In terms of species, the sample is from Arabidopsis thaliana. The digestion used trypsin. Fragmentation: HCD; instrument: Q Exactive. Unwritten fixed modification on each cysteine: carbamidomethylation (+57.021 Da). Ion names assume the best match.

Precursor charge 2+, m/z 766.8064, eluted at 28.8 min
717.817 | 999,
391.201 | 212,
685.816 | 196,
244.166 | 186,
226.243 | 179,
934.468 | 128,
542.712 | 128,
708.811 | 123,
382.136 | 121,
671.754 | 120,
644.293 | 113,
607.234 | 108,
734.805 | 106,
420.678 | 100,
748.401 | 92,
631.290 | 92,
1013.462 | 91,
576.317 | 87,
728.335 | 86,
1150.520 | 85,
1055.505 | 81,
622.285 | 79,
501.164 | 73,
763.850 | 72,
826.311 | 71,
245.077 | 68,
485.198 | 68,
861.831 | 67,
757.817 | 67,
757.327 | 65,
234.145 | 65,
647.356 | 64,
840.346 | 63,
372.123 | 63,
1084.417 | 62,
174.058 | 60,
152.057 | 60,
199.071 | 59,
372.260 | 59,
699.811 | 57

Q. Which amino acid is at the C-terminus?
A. The residue is lysine (K).

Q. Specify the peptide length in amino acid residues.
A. Peptide length = 13 residues.

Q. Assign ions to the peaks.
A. b1 174.06, b3-H3PO4 372.12, y3 391.20, b4-H3PO4 501.16, y5 576.32, y12-H3PO4^2 631.29, y6 647.36, precursor-H3PO4^2 717.82, precursor-CH4SO^2 734.81, y7 748.40, y9 934.47

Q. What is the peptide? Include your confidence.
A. (ac)-MES(ph)EGETAGKPM(ox)K (99%)

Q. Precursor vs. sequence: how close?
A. Calculated m/z 766.8041 implies an error of +3.1 ppm.

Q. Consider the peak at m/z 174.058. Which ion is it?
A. At m/z 174.058 the ion is b1, which denotes the first residue (M), charge 1+.

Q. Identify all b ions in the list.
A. b1.